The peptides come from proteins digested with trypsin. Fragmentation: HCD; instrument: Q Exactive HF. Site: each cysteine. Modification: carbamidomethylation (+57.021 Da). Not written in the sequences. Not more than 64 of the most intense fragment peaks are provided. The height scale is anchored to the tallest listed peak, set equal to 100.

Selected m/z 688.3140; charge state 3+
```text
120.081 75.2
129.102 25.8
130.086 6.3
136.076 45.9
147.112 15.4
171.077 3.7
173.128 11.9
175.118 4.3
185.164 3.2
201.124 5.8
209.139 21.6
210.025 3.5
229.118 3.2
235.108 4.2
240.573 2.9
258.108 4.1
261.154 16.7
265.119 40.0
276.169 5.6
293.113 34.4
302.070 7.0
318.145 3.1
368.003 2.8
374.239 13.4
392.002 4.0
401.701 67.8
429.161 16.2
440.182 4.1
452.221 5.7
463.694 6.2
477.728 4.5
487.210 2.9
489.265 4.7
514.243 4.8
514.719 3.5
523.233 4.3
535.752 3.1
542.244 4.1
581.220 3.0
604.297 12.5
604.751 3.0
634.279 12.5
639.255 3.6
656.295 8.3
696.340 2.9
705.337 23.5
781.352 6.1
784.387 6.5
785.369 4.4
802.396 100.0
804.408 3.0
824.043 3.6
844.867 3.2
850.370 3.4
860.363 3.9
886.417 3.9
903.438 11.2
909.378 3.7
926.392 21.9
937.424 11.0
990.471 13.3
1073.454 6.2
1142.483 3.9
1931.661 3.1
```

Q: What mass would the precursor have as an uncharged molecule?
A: That works out to 2061.920 Da: (m/z − 1.00728) × 3.

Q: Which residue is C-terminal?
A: Lysine (K)

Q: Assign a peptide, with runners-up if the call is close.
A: YEFKQDDFSTPTDDLNK
Conf.: 0.99

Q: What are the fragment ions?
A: 147.112 = y1+, 261.154 = y2+, 374.239 = y3+, 489.265 = y4+, 604.297 = y5+, 705.337 = y6+, 802.396 = y7+, 401.701 = y7++, 903.438 = y8+, 452.221 = y8++, 990.471 = y9+, 293.113 = b2+, 440.182 = b3+, 696.340 = b5+, 926.392 = b7+, 463.694 = b7++, 1073.454 = b8+, 129.102 = y1-H2O+, 130.086 = y1-NH3+, 784.387 = y7-H2O+, 785.369 = y7-NH3+, 886.417 = y8-NH3+, 909.378 = b7-NH3+, 1142.483 = b9-H2O+, 265.119 = a2+, 201.124 = int DL-CO, 229.118 = int DL, 235.108 = int FS, 276.169 = int FK, 429.161 = int PTDD, 542.244 = int PTDDL, 120.081 = imm. F, 136.076 = imm. Y